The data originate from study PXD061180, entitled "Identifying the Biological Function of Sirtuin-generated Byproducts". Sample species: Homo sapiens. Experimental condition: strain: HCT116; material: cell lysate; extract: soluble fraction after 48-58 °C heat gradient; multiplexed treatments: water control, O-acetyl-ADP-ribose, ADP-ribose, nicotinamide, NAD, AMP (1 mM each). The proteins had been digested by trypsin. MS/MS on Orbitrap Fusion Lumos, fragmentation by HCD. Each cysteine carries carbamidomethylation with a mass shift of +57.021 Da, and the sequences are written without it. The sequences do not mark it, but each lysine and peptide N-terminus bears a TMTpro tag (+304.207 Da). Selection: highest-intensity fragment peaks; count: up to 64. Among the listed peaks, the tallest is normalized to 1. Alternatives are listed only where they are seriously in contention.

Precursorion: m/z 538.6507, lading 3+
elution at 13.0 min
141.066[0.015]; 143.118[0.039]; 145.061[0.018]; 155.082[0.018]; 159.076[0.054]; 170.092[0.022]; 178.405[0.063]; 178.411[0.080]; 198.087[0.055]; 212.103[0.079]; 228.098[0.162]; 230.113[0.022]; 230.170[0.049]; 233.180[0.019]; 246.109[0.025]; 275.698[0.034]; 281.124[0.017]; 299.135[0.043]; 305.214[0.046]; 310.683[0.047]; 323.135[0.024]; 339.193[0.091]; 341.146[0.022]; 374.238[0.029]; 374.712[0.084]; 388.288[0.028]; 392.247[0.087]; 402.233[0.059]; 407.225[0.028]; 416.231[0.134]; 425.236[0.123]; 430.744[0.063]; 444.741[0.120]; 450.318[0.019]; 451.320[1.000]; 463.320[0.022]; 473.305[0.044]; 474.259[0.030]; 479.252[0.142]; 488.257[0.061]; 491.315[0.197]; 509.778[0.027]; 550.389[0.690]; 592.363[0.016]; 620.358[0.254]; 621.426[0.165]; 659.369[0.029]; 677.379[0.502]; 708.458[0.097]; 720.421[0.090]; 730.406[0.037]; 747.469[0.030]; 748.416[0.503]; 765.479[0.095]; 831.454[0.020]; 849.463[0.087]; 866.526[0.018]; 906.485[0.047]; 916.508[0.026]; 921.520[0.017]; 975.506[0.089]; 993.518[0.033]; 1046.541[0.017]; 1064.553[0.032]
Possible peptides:
* SVEGATGSAVK (0.99)
Modified residues: only the fixed ones
Calculated monoisotopic mass: 1612.9281 Da
Error: +1.3 ppm
Intensity explained: 75%
Cleavages seen: 10 of 10
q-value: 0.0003
Protein: Ubiquitin-associated protein 2-like (UBAP2L, Q14157)
Protein's organism: Homo sapiens
Peaks accounted for: 451.32 y1; 550.39 y2; 275.70 y2^2; 621.43 y3; 708.46 y4; 765.48 y5; 866.53 y6; 392.25 b1; 491.32 b2; 620.36 b3; 677.38 b4; 748.42 b5; 849.46 b6; 906.49 b7; 993.52 b8; 1064.55 b9; 747.47 y5-H2O; 374.24 y5-H2O^2; 473.31 b2-H2O; 659.37 b4-H2O; 730.41 b5-H2O; 831.45 b6-H2O; 975.51 b8-H2O; 1046.54 b9-H2O; 463.32 a2; 592.36 a3; 720.42 a5; 141.07 internal-TG-H2O; 145.06 internal-GS; 159.08 internal-TG; 212.10 internal-GAT-H2O; 228.10 internal-TGS-H2O; 230.11 internal-GAT; 246.11 internal-TGS; 305.21 cleaved tag